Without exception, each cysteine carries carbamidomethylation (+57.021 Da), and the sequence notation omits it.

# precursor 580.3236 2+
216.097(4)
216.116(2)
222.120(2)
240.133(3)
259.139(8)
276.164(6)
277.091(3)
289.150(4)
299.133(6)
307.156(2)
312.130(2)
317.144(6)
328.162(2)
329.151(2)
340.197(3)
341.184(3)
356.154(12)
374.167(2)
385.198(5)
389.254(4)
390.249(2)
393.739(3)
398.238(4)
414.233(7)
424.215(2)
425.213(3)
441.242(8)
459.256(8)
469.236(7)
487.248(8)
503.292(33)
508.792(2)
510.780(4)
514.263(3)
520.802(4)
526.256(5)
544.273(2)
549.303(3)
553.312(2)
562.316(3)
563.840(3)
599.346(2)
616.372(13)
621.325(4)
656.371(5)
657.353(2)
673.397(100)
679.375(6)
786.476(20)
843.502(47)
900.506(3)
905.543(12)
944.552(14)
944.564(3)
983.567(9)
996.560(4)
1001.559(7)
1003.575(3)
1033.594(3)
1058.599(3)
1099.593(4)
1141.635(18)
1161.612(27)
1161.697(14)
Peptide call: TGGTGLGLNITR
Assignment confidence: 99%
Precursor error: -2.6 ppm; Backbone bonds with an ion: 10 of 11; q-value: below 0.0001; Source protein: histidine kinase (CCNA_00760, A0A0H3C5H6); Protein positions: 388-399; Observed mass: 1158.633 Da; Order not fixed by the main ion series: T11-R12
Marked peaks:
| m/z | ion |
|---|---|
| 216.097 | b3 |
| 259.139 | y2-NH3 |
| 276.164 | y2 |
| 289.150 | a4 |
| 299.133 | b4-H2O |
| 317.144 | b4 |
| 356.154 | b5-H2O |
| 374.167 | b5 |
| 389.254 | y3 |
| 393.739 | y7²⁺ |
| 398.238 | int. LGLN |
| 459.256 | a6 |
| 469.236 | b6-H2O |
| 487.248 | b6 |
| 503.292 | y4 |
| 520.802 | y11-H2O²⁺ |
| 526.256 | b7-H2O |
| 544.273 | b7 |
| 599.346 | y5-NH3 |
| 616.372 | y5 |
| 656.371 | y6-NH3 |
| 657.353 | b8 |
| 673.397 | y6 |
| 786.476 | y7 |
| 843.502 | y8 |
| 944.552 | y9 |
| 983.567 | y10-H2O |
| 1001.559 | y10 |
| 1058.599 | y11 |

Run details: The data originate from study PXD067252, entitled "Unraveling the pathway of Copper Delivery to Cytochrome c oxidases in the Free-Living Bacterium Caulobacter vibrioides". Sample species: Caulobacter vibrioides NA1000. The sample: strain: NA1000; material: whole cells. Proteolysis: trypsin. Instrument: timsTOF Pro.